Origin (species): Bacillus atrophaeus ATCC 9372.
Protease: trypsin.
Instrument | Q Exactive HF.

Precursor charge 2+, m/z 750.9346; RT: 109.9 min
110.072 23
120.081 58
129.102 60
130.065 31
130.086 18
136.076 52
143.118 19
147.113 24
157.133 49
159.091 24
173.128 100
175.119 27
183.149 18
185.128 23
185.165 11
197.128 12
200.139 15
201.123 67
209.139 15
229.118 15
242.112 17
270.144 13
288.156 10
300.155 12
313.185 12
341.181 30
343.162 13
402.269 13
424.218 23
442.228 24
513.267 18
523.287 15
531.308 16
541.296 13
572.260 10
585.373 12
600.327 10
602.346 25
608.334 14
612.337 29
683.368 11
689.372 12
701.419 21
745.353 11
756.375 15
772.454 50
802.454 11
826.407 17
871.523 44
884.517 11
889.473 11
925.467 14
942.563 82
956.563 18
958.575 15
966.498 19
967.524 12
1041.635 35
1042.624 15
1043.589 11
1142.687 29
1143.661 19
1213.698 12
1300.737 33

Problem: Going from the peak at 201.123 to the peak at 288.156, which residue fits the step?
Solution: The spacing of 87.033 matches serine (S), whose residue mass is 87.032.

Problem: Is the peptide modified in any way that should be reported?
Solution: Modifications to report: none.

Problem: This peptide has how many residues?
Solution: The peptide is 16 residues long.

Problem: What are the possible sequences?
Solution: TVSATVAVAVAEAAIK [99%]

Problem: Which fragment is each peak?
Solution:
m/z 129.102: y1-H2O+
m/z 130.086: y1-NH3+
m/z 147.113: y1+
m/z 157.133: AI-CO internal
m/z 173.128: a2+
m/z 185.128: AI internal
m/z 201.123: b2+
m/z 270.144: b3-H2O+
m/z 288.156: b3+
m/z 300.155: VAE internal
m/z 341.181: b4-H2O+
m/z 343.162: AEAA internal
m/z 402.269: y4+
m/z 442.228: b5-H2O+
m/z 531.308: y5+
m/z 541.296: b6-H2O+
m/z 602.346: y6+
m/z 612.337: b7-H2O+
m/z 701.419: y7+
m/z 772.454: y8+
m/z 871.523: y9+
m/z 942.563: y10+
m/z 1041.635: y11+
m/z 1142.687: y12+
m/z 1213.698: y13+
m/z 1300.737: y14+